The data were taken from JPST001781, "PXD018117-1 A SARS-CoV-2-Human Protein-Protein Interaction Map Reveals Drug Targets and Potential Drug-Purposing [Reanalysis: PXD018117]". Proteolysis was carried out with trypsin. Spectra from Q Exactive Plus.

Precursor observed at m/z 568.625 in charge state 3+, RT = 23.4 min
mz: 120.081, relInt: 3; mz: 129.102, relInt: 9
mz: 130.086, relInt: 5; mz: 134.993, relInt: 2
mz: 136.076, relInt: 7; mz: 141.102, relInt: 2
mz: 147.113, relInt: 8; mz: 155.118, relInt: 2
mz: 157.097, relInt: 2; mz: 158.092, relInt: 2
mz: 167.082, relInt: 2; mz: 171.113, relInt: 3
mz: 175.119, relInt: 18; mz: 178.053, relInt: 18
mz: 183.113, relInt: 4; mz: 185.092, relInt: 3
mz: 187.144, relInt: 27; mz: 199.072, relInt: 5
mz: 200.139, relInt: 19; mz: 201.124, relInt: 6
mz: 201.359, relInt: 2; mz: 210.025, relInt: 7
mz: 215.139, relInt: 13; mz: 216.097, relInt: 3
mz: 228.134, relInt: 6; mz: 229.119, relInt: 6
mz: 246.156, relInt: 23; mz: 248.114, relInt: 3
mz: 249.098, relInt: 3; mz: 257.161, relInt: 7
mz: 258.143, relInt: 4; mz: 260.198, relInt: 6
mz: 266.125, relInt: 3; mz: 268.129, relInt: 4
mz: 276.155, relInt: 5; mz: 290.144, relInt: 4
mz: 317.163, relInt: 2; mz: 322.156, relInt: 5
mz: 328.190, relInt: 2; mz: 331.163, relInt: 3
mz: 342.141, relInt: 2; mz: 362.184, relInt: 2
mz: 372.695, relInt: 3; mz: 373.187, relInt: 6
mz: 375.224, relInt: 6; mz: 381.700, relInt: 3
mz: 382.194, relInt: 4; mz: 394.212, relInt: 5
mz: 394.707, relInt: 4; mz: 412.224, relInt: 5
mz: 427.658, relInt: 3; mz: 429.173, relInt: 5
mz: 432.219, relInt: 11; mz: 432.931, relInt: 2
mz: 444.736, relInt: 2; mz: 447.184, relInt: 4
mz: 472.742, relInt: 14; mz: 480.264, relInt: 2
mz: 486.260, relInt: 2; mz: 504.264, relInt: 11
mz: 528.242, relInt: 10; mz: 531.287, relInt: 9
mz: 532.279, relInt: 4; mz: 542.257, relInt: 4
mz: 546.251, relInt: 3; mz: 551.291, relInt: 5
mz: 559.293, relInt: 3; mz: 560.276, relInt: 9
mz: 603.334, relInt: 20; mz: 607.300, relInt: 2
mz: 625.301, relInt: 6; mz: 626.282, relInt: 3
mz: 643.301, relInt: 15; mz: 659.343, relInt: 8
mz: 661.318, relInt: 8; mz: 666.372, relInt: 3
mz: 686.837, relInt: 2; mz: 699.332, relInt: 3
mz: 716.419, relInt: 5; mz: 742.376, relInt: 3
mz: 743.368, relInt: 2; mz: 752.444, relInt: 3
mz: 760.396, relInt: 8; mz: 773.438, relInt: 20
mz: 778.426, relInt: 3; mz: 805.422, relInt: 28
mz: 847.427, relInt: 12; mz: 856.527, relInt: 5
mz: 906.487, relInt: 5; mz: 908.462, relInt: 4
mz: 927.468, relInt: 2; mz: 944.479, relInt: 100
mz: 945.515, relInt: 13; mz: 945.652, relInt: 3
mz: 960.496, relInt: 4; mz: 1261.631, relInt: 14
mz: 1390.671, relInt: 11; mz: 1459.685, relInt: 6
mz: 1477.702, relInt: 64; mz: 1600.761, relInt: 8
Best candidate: TISGSNTVPSTQVADAR
Probability: 0.99
Mods: none
Formula: C69H118N22O28
Calculated mass: 1702.8486 Da
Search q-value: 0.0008
Order not fixed by the main ion series: T1-I2, S3-N6, A14-D15
Matched peaks:
ion	m/z
y1	175.119
y2	246.156
y4	432.219
y5	531.287
y6	659.343
y8	847.427
y9^2	472.742
b2	215.139
b6	560.276
b7	661.318
b8	760.396
b10	944.479
y1-NH3	158.092
y9-NH3	927.468
b6-H2O	542.257
b7-H2O	643.301
b8-H2O	742.376
b8-NH3	743.368
a2	187.144
internal ISG	258.143